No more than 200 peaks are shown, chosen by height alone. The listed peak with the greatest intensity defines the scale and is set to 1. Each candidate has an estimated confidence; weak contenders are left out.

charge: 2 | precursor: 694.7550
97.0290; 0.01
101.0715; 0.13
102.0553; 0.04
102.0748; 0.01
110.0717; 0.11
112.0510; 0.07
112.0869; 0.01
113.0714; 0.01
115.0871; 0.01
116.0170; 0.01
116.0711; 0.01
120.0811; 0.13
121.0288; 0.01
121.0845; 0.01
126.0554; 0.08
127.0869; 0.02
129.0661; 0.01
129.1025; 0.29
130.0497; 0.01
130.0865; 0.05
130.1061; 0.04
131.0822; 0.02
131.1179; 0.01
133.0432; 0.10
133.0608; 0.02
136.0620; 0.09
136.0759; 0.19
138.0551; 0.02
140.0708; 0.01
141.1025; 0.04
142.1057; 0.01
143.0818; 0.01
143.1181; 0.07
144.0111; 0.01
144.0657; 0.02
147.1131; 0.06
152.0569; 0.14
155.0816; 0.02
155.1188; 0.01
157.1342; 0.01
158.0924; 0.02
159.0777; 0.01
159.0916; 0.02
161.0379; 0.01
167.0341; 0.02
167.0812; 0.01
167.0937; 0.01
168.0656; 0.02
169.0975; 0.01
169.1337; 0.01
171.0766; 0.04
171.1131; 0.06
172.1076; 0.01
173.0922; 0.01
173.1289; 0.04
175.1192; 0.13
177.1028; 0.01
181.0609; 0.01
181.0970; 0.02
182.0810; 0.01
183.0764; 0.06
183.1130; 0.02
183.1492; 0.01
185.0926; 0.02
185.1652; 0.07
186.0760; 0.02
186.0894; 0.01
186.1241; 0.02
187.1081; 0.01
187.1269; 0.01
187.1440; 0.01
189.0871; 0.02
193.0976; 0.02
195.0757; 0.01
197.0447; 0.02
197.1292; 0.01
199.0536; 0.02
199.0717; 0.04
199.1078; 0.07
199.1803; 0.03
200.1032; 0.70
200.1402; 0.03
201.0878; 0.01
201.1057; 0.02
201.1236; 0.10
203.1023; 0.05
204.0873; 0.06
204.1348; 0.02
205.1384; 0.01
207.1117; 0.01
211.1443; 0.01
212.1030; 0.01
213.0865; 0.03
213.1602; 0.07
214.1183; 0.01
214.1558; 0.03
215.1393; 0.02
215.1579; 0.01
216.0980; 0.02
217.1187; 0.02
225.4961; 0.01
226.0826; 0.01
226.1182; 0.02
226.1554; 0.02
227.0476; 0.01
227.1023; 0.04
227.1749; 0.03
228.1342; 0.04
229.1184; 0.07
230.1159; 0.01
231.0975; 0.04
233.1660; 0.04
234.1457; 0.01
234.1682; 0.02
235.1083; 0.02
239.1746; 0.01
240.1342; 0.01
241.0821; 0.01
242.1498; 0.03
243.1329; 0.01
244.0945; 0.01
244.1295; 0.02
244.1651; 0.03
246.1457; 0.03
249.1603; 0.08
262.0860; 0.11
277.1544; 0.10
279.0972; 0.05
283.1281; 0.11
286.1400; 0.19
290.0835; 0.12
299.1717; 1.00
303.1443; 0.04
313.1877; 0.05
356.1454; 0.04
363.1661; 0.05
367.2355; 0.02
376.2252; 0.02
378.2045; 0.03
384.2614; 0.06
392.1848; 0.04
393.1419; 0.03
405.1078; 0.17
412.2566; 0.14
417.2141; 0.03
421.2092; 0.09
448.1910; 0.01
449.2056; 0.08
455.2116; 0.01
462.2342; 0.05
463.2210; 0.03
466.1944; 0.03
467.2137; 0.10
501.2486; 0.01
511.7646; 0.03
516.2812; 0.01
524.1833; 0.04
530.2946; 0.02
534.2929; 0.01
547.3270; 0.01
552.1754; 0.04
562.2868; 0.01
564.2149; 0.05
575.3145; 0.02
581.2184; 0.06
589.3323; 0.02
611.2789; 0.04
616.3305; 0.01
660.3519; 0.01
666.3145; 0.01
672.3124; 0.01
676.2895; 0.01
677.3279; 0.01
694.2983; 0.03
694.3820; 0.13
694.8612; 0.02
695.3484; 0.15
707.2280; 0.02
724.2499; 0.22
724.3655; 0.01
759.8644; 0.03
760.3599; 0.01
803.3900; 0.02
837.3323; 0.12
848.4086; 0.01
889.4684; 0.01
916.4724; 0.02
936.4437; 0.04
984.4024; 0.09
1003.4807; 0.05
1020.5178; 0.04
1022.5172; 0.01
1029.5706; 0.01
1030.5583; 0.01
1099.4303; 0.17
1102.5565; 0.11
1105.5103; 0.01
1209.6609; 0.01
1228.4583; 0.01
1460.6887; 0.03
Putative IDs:
1. C[Carbamidomethyl]EDFIC[Carbamidomethyl]NC[Carbamidomethyl]DR, 99%
Chemical formula: C53H81N17O21S3
Calculated monoisotopic mass: 1387.4955 Da
Intensity explained: 17%
Backbone bonds with an ion: 6 of 9
Neutral mass: 1387.495 Da
Annotation:
724.25 y5
405.11 b3
1099.43 y8
120.08 immonium F
175.12 y1
290.08 b2
837.33 y6
262.09 a2
133.04 a1
984.40 y7
564.21 y4
524.18 a4
102.06 immonium E
552.18 b4
158.09 y1-NH3
707.23 y5-NH3
121.08 immonium F M+1
112.09 immonium R-NH3

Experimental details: Material from Mus musculus was analysed. Conditions of this sample: strain: NOD; material: pancreatic islets. Protease for the digest: trypsin. Which instrument? timsTOF. Fragments with a clear isotope pattern were recalculated as singly charged ions.